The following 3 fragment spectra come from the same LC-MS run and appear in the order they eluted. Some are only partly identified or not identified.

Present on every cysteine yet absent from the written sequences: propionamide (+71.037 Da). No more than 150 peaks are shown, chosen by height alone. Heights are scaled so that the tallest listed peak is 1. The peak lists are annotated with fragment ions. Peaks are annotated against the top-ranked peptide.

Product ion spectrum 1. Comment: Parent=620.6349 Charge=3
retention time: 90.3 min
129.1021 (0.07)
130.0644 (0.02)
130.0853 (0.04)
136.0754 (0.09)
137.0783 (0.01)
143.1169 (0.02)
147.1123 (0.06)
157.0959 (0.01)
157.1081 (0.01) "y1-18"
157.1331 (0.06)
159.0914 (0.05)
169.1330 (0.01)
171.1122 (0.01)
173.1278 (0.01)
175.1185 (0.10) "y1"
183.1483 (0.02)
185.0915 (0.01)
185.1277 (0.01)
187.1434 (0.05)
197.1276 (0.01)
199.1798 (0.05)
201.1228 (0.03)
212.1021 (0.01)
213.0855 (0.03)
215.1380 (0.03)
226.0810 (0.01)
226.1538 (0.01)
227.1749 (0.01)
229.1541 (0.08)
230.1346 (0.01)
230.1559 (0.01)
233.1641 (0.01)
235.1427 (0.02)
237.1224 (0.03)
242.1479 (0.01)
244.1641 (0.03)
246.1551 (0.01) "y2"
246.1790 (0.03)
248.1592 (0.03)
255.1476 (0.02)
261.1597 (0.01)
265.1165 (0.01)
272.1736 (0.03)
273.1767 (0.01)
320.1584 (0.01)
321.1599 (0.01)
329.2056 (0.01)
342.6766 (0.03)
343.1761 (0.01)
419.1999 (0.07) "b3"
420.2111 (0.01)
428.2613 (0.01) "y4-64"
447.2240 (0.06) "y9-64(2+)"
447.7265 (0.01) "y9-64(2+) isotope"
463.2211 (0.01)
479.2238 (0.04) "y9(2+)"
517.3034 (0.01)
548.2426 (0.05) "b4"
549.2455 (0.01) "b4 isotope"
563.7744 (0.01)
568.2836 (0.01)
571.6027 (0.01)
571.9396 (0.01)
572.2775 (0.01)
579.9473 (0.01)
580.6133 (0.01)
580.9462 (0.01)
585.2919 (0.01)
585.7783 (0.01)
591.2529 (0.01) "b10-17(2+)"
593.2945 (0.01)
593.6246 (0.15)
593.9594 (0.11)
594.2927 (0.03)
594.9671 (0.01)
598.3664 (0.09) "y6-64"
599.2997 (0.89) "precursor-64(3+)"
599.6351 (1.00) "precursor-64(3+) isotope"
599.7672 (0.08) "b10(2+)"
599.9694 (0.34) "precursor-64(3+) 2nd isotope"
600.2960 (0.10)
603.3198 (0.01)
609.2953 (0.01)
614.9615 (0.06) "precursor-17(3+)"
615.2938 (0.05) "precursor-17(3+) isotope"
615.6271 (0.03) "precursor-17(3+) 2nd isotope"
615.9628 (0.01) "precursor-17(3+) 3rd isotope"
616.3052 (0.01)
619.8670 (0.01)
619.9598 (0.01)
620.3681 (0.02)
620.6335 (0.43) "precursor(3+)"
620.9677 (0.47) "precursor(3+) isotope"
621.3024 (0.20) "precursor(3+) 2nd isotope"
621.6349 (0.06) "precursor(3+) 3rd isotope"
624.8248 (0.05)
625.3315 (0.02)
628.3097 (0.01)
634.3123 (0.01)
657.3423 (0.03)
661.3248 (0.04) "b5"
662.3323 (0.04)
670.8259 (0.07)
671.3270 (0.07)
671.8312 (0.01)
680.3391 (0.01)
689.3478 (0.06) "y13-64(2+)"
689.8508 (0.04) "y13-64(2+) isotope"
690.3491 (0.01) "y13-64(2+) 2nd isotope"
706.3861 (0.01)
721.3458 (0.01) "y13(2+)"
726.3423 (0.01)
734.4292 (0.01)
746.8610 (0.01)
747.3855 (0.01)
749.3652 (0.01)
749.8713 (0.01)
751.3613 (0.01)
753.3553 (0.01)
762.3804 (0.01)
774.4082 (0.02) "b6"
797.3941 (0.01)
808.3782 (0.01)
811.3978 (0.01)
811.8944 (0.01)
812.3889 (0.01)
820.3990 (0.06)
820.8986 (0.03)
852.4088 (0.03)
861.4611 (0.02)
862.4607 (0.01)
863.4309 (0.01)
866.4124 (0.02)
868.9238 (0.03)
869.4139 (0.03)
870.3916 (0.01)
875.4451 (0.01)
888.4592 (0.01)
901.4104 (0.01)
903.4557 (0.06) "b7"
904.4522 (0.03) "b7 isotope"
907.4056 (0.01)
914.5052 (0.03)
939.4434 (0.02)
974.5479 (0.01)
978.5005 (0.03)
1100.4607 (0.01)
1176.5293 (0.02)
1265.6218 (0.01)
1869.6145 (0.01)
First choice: RFDEILEASDGIM(+15.99)VAR with a sodium ion in place of a proton (+21.982 Da) (unlocalised)
Estimated probability: 90%
Alternatives: none found
Protein match: Pyruvate kinase PKM (PKM, P14618)
Position in protein: 279-294

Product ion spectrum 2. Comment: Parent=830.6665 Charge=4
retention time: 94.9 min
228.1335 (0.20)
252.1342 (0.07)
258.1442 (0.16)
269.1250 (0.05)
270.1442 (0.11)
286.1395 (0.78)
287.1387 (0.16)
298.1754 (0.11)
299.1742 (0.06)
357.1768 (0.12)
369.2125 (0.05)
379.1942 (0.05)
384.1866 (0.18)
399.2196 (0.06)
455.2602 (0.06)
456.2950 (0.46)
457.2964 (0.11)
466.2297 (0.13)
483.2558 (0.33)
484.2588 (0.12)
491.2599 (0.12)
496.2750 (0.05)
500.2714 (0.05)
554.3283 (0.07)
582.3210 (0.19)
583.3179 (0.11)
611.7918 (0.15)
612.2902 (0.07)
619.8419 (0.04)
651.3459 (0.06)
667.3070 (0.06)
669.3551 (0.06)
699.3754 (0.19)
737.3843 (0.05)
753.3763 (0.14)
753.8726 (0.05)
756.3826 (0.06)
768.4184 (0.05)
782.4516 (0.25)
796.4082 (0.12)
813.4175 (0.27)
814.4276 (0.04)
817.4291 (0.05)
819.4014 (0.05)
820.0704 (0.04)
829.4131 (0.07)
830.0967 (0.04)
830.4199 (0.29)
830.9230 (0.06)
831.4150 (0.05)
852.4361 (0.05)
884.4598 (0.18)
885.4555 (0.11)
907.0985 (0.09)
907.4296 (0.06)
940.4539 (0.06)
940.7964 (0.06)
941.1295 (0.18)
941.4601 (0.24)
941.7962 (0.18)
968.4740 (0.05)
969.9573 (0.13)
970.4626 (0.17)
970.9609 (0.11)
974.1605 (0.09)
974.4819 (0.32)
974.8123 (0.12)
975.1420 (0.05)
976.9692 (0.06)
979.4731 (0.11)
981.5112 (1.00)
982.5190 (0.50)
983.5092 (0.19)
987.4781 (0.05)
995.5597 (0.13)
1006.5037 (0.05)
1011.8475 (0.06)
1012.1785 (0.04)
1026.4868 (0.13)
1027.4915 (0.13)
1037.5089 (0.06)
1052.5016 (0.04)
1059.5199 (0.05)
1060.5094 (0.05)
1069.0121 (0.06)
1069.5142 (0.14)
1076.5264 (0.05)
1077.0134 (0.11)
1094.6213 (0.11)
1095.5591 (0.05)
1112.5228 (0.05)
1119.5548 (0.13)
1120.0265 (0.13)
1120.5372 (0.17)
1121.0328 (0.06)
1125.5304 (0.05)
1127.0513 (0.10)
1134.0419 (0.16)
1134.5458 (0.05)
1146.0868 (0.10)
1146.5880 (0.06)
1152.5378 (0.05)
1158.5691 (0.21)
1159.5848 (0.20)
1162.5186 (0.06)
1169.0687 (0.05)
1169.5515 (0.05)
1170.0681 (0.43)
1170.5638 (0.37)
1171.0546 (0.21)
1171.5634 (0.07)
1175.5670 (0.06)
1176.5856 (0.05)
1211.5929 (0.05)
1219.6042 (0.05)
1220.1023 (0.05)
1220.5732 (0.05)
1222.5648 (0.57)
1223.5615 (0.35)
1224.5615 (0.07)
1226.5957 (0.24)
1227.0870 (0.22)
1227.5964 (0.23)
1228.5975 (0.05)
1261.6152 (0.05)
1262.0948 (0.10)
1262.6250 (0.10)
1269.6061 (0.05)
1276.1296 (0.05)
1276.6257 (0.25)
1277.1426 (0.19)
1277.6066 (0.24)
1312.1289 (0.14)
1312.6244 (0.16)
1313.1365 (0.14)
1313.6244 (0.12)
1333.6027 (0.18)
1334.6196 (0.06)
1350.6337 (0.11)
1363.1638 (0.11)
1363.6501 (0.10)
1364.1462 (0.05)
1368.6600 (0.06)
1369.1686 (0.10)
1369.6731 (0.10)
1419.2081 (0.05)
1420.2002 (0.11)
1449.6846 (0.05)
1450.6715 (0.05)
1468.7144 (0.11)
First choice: unidentified

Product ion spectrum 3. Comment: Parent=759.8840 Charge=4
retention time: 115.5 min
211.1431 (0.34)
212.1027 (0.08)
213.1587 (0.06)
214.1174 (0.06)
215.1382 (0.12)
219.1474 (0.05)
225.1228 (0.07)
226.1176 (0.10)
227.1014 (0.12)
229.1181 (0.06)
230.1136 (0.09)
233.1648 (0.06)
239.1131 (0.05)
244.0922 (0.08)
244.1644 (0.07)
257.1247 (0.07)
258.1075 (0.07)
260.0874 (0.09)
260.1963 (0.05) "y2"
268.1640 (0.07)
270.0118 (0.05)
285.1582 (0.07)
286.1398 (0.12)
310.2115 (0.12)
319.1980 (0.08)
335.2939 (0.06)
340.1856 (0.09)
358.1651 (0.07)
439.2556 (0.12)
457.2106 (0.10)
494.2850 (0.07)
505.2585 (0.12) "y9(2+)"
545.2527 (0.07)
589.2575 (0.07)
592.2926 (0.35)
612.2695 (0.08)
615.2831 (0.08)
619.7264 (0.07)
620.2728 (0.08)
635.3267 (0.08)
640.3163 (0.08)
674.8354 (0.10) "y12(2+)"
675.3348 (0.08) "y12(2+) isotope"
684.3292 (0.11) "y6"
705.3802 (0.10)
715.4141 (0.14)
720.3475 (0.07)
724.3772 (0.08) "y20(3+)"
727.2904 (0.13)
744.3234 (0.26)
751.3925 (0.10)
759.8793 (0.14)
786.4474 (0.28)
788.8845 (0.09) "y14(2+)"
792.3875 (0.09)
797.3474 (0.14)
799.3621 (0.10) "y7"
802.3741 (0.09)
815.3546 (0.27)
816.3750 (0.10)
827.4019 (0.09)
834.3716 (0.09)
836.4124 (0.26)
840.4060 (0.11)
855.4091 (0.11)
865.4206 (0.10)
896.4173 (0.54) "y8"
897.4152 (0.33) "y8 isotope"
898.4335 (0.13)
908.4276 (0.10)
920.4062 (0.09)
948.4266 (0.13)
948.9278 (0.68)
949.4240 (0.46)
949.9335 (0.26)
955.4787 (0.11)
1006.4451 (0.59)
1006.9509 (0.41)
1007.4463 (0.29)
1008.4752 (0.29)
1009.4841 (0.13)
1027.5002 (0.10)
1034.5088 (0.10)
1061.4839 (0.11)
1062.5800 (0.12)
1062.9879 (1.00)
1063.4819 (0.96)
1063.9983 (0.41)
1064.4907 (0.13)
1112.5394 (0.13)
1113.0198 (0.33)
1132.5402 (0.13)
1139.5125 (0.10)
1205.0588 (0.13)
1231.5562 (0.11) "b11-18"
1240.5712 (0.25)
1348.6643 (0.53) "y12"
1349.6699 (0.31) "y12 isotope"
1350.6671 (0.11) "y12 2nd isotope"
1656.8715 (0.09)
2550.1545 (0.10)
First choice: YASICQQN(+0.98)GIVPIVEPEILPDGDHDLK with an M+1 precursor
Estimated probability: 65%
Alternatives: YASICQQNGIVPIVEPEILPDGDHDLK with an M+2 precursor [15%]; other [20%]

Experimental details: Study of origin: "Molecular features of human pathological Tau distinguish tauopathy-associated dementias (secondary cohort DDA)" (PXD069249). Sample: Homo sapiens. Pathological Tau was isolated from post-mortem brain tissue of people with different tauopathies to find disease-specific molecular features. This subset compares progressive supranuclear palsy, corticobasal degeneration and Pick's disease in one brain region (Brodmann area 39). Brain homogenised, sarkosyl-insoluble fraction isolated, FASP digestion with trypsin, C18 desalting; nanoLC (120 min gradient, C18) on Q Exactive, label-free DDA with HCD. Recorded for this sample: material: brain tissue, Brodmann area 39; extract: sarkosyl-insoluble fraction; clinical group: progressive supranuclear palsy. Enzyme used for proteolysis: trypsin. These are HCD spectra acquired on Q Exactive HF.